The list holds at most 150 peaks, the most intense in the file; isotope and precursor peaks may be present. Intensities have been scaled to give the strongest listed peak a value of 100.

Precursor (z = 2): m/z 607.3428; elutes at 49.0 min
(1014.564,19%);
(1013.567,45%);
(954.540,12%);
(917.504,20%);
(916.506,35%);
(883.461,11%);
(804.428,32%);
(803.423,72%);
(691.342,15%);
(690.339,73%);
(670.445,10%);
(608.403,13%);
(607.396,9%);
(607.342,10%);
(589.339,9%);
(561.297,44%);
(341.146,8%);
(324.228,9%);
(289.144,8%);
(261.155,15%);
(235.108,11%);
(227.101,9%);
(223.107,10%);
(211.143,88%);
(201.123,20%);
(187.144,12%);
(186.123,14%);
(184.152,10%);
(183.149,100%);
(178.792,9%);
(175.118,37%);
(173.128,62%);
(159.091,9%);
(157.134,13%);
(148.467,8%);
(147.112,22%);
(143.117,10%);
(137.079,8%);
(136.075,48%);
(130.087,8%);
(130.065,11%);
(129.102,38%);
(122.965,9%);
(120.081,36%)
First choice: TVPLIEGSLER
How sure: very high, 99%
Elemental formula: C53H92N14O18
Precursor mass error: -0.3 ppm
Matched intensity: 64%
Observed mass: 1212.671 Da
Peptide ends: one end was not made by the enzyme
Fragment matches:
173.13,a2
175.12,y1
183.15,internal PL-28
184.15,internal PL-28 iso1
201.12,b2
211.14,internal PL
324.23,internal PLI
561.30,y5
607.34,precursor^2
690.34,y6
691.34,y6 iso1
803.42,y7
804.43,y7 iso1
916.51,y8
917.50,y8 iso1
1013.57,y9
1014.56,y9 iso1

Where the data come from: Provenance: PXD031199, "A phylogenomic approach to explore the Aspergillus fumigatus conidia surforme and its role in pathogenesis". Conditions of this sample: material: conidial surface peptides (trypsin shaving); medium: potato dextrose agar. Protein cleavage by trypsin. Acquisition instrument: Q Exactive HF.